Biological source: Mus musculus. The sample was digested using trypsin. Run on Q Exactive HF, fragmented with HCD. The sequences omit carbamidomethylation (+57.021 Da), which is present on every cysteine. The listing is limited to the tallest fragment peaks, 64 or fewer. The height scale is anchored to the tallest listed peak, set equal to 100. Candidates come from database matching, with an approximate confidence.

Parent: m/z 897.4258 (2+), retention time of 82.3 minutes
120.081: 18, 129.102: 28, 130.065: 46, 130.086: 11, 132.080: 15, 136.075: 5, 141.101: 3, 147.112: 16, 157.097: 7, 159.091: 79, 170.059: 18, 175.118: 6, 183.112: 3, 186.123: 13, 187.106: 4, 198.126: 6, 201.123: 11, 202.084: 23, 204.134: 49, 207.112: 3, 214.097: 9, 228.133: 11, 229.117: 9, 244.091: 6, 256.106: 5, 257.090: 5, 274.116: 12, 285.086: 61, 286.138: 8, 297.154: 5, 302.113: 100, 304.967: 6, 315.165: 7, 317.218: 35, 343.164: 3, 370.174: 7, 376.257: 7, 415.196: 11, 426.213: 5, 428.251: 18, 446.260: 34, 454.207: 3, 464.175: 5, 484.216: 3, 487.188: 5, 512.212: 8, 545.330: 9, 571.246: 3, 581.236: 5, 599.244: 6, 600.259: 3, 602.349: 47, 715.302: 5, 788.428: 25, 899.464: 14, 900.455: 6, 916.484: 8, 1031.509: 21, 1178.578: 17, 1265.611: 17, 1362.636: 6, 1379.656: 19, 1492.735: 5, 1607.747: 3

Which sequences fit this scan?
WDINSFDQWGVELGK
Estimated confidence: confident

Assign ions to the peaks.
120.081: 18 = immonium F, 129.102: 28 = y1-H2O+, 130.065: 46 = unknown, 130.086: 11 = y1-NH3+, 132.080: 15 = unknown, 136.075: 5 = unknown, 141.101: 3 = unknown, 147.112: 16 = y1+, 157.097: 7 = internal GV, 159.091: 79 = immonium W, 170.059: 18 = unknown, 175.118: 6 = unknown, 183.112: 3 = unknown, 186.123: 13 = y2-H2O+, 187.106: 4 = y2-NH3+, 198.126: 6 = unknown, 201.123: 11 = internal DI-CO, 202.084: 23 = unknown, 204.134: 49 = y2+, 207.112: 3 = unknown, 214.097: 9 = unknown, 228.133: 11 = internal IN, 229.117: 9 = internal DI, 244.091: 6 = internal DQ, 256.106: 5 = unknown, 257.090: 5 = unknown, 274.116: 12 = a2+, 285.086: 61 = unknown, 286.138: 8 = internal GVE, 297.154: 5 = internal INS-H2O, 302.113: 100 = b2+, 304.967: 6 = unknown, 315.165: 7 = internal INS, 317.218: 35 = y3+, 343.164: 3 = unknown, 370.174: 7 = unknown, 376.257: 7 = unknown, 415.196: 11 = b3+, 426.213: 5 = unknown, 428.251: 18 = y4-H2O+, 446.260: 34 = y4+, 454.207: 3 = unknown, 464.175: 5 = internal NSFD, 484.216: 3 = unknown, 487.188: 5 = unknown, 512.212: 8 = b4-NH3+, 545.330: 9 = y5+, 571.246: 3 = unknown, 581.236: 5 = unknown, 599.244: 6 = b5-NH3+, 600.259: 3 = unknown, 602.349: 47 = y6+, 715.302: 5 = unknown, 788.428: 25 = y7+, 899.464: 14 = y8-NH3+, 900.455: 6 = unknown, 916.484: 8 = y8+, 1031.509: 21 = y9+, 1178.578: 17 = y10+, 1265.611: 17 = y11+, 1362.636: 6 = y12-NH3+, 1379.656: 19 = y12+, 1492.735: 5 = y13+, 1607.747: 3 = unknown